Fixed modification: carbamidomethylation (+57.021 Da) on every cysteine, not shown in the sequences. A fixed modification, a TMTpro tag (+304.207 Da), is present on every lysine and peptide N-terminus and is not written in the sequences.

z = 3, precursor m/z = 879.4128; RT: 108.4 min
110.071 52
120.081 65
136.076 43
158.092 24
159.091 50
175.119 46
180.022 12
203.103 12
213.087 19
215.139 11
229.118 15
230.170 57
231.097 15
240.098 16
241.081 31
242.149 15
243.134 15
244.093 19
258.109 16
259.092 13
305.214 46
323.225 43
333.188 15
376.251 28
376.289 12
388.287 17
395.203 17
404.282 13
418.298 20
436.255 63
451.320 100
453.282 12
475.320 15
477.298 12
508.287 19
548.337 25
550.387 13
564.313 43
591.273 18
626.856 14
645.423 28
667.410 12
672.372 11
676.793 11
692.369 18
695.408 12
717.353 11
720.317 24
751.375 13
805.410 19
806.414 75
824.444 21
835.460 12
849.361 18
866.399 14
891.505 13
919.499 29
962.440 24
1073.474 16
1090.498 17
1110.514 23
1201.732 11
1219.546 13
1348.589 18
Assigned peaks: 175.119 (y1 +R) | 395.203 (y3 +YG) | 508.287 (y4 +I) | 751.375 (y6 +QD) | 866.399 (y7 +D) | 1110.514 (y9 +PF) | 376.251 (b1 +A) | 477.298 (b2 +T) | 548.337 (b3 +A) | 695.408 (b4 +F) | 824.444 (b5 +E) | 158.092 (y1-17) | 667.410 (a4) | 120.081 (imm. F) | 136.076 (imm. Y) | 159.091 (imm. W) | 305.214 (intact tag)
Matches:
1. ATAFEWDTEGNPFDQDIYGR	almost certain
Elemental formula: C112[13C]7H167N27[15N]2O39; Explained intensity: 30%; Bonds covered: 11 of 19; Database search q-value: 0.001; Protein: Serpin H1 (Serpinh1, P19324); Residues the ladder does not order: W6-N11, P12-F13, Q15-D16, Y18-G19

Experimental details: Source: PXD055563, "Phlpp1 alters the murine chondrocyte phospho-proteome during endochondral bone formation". Biological source: Mus musculus. Sample details: material: chondrocytes; extract: total protein (unenriched); fraction: 08. The proteins had been digested by trypsin. Instrument: Orbitrap Fusion Lumos.